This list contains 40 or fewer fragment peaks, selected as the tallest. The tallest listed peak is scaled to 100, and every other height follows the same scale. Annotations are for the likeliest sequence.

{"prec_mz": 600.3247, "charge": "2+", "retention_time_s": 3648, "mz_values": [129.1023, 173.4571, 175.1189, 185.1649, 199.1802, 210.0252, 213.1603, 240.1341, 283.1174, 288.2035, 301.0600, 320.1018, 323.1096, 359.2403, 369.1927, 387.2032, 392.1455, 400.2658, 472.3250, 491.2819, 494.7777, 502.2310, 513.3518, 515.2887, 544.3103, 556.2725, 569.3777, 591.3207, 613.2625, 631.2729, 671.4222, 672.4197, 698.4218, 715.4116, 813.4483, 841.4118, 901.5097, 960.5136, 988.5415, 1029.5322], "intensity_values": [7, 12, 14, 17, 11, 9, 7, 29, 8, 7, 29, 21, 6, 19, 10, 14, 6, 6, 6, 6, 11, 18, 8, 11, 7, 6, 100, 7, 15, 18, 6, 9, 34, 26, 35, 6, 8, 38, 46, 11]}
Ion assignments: y1 = 175.1189, b2 = 240.1341, y2 = 288.2035, y3 = 359.2403, b3-H2O = 369.1927, b3 = 387.2032, int. FDE = 392.1455, y4 = 472.3250, b4 = 502.2310, y5 = 569.3777, precursor-H2O++ = 591.3207, b5-H2O = 613.2625, b5 = 631.2729, y6 = 698.4218, y7 = 813.4483, b7 = 841.4118, y8 = 960.5136
Candidates, best first:
1. (pyro)-QKFDEPIAIR (confident, 99%)
Modifications: cyclisation to pyroglutamate on the N-terminus | Molecular formula: C55H86N14O16 | Monoisotopic mass: 1198.6346 Da | Share of listed intensity explained: 57% | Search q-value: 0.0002 | Measured neutral mass: 1198.635 Da

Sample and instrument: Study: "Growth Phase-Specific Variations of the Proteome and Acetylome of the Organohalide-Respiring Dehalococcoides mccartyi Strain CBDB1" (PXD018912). The sample was taken from Dehalococcoides mccartyi CBDB1. Conditions of this sample: strain: CBDB1; material: cells; medium: carbonate-buffered synthetic medium with acetate, hydrogen and 1,2,3-trichlorobenzene. The proteins had been digested by trypsin.